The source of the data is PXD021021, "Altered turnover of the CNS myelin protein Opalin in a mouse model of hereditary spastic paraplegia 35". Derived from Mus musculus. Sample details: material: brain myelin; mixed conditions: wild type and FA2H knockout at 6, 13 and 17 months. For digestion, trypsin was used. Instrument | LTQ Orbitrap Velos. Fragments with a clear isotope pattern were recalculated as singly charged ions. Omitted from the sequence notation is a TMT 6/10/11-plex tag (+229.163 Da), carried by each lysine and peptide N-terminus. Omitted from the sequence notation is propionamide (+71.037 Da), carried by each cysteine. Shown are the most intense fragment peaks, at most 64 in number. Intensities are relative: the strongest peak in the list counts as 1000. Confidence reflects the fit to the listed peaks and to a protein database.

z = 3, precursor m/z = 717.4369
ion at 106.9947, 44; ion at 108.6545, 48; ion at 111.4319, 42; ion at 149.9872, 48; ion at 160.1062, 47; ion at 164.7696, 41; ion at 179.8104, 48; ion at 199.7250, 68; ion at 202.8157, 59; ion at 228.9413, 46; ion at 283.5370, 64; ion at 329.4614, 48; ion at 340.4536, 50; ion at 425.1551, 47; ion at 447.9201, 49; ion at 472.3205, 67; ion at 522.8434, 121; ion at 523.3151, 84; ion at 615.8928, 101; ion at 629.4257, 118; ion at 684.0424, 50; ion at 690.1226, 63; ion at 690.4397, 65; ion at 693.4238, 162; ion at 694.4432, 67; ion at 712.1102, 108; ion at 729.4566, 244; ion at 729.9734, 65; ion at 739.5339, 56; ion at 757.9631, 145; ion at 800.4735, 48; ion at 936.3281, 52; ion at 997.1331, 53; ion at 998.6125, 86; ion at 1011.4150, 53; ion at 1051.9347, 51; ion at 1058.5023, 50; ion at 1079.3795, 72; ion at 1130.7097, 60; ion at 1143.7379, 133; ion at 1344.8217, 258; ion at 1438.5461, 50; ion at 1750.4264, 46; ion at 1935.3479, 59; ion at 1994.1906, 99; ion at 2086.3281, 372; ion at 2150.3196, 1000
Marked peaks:
- 472.3205: b4(2+)
- 522.8434: b5(2+)
- 523.3151: y2
- 615.8928: b7(2+)
- 629.4257: y4-64
- 693.4238: y4
- 729.4566: b9(2+)
- 757.9631: b10(2+)
- 1143.7379: b6
- 1344.8217: b8
- 2150.3196: precursor
Call: KGWLTVSNIGIM[+15.9949]K, confident, 99%
PTMs: oxidation on M12 | Molecular formula: C90[13C]12H171N20[15N]3O24S | Monoisotopic mass: 2149.2902 Da | Intensity explained: 51% | Bond coverage: 8 of 12 | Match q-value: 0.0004 | Precursor neutral mass: 2149.289 Da | Residues the ladder does not order: K1-L4, M12-K13